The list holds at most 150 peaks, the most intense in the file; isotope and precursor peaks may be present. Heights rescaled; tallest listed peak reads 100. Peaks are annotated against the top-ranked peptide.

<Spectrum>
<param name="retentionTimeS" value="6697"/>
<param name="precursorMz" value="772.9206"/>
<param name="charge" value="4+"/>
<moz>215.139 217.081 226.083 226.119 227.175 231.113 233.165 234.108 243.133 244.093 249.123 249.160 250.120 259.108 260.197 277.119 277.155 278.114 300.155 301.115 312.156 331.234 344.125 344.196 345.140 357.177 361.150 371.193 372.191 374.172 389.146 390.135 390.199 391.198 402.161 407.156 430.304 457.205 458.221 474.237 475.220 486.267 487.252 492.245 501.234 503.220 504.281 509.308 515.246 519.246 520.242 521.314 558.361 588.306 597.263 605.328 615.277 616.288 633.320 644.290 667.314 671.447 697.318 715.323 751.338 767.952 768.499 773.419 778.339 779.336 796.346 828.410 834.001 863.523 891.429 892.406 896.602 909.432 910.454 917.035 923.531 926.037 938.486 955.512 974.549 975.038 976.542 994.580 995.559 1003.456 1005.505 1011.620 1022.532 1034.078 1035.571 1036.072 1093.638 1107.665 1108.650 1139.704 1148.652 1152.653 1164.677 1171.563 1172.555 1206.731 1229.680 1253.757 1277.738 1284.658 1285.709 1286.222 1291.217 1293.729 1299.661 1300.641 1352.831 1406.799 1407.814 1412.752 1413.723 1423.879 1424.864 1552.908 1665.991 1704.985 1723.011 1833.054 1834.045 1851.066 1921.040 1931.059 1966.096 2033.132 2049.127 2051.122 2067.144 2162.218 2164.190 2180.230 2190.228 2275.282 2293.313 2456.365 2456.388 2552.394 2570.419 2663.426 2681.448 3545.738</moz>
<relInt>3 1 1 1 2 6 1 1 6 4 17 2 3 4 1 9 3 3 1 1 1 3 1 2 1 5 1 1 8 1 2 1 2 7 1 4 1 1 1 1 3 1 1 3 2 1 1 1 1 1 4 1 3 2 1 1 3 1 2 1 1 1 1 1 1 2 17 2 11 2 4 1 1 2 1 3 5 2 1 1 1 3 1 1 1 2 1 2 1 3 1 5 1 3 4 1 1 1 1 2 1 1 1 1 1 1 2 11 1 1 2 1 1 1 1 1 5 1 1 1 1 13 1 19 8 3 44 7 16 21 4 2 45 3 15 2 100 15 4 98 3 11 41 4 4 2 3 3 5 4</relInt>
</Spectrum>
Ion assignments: 215.139 [internal LT], 217.081 [internal TD], 226.083 [internal EN-H2O], 227.175 [internal LL], 243.133 [internal LE], 244.093 [internal EN], 249.123 [a2], 249.160 [internal YL-CO], 250.120 [internal NY-CO], 259.108 [b2-H2O], 260.197 [y2], 277.119 [b2], 277.155 [internal YL], 278.114 [internal NY], 300.155 [internal GLE], 301.115 [internal DQG], 331.234 [y3], 345.140 [internal TDQ], 357.177 [internal LEN], 371.193 [internal GLEA], 372.191 [b3-H2O], 389.146 [internal ENY-H2O], 390.199 [b3], 391.198 [internal NYL], 402.161 [internal TDQG], 407.156 [internal ENY], 430.304 [y4], 458.221 [internal LTDQ], 486.267 [internal NKDK], 501.234 [b4-H2O], 504.281 [internal NYLL], 509.308 [internal PLGAVA], 519.246 [b4], 520.242 [internal LENY], 558.361 [y6], 615.277 [b5-H2O], 671.447 [y7], 767.952 [y15-H2O++], 768.499 [y8], 778.339 [b6-H2O], 779.336 [b6-H2O isotope], 796.346 [b6], 891.429 [b7-H2O], 892.406 [b7-NH3], 896.602 [y9], 909.432 [b7], 917.035 [y18-H2O++], 926.037 [y18++], 974.549 [y19-H2O++], 975.038 [y19-NH3++], 1011.620 [y10], 1034.078 [y20++], 1139.704 [y11], 1253.757 [y12], 1285.709 [y24++], 1352.831 [y13], 1552.908 [y15], 1665.991 [y16], 1723.011 [y17], 1833.054 [y18-H2O], 1834.045 [y18-NH3], 1851.066 [y18], 1966.096 [y19], 2049.127 [y20-H2O], 2067.144 [y20], 2162.218 [y21-H2O], 2180.230 [y21], 2275.282 [y22-H2O], 2293.313 [y22], 2456.365 [y23], 2552.394 [y24-H2O], 2570.419 [y24], 2681.448 [y25-H2O]
First choice: EFLENYLLTDQGLEAVNKDKPLGAVALK
Assignment confidence: confident, 99%
Close rivals: none close
Modifications: none | Elemental formula: C140H226N34O44 | Backbone bonds with an ion: 23 of 27 | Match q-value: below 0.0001 | Stretches of unproven order: E1-F2, E14-A15, G23-A24, L27-K28

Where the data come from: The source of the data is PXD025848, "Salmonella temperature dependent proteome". Material from Salmonella enterica subsp. enterica serovar Typhimurium str. 14028S was analysed. Sample conditions: strain: 14028s (NCTC 12023); genotype: wild type; material: whole cell lysate; treatment: growth temperature 20 °C; medium: LB medium. Protease: trypsin. Tandem mass spectra were obtained on Q Exactive.